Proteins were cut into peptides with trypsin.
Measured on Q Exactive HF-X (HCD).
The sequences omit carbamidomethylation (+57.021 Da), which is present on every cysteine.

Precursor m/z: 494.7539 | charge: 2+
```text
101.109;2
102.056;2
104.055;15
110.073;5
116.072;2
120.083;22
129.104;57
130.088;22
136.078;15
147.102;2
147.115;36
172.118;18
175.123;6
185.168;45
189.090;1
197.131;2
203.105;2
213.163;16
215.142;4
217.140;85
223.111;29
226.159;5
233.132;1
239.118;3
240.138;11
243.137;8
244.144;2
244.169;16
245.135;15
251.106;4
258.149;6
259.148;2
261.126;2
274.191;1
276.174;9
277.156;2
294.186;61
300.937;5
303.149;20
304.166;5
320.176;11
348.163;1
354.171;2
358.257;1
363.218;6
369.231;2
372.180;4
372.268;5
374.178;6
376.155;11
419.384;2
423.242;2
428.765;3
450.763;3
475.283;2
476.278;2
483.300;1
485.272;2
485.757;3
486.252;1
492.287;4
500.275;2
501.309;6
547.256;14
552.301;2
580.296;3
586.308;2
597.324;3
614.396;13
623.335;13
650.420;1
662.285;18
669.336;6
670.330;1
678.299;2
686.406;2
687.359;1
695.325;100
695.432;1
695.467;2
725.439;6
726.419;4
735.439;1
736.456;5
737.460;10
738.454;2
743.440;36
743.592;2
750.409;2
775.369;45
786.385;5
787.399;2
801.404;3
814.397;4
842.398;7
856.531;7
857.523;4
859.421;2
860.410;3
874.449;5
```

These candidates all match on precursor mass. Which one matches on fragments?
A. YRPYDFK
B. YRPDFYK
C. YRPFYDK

A, sequence YRPYDFK. The counts of b and y ions that match are 8 for A, 4 for B and 4 for C.

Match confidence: highly likely, 85%
Ion assignments:
- b5, 695.325
- y2, 294.186
- y1-H2O, 129.104
- y1, 147.115
- imm. F, 120.083
- y1-NH3, 130.088
- b2-NH3, 303.149
- imm. Y, 136.078
- b2, 320.176
- int(PYD), 376.155
- y2-H2O, 276.174
- b6, 842.398
- y5, 669.336
- a6, 814.397
- b4, 580.296
- imm. K, 101.109
- y2-NH3, 277.156
- a4, 552.301
- b5-NH3, 678.299
- b5^2, 348.163
Another precursor seems to contribute: MIEIEKPK/2 at m/z 494.29, with y2 244.169, b2 245.135, y3 372.268, b3 374.178, y4 501.309, y5 614.396, y6 743.440, y7 856.531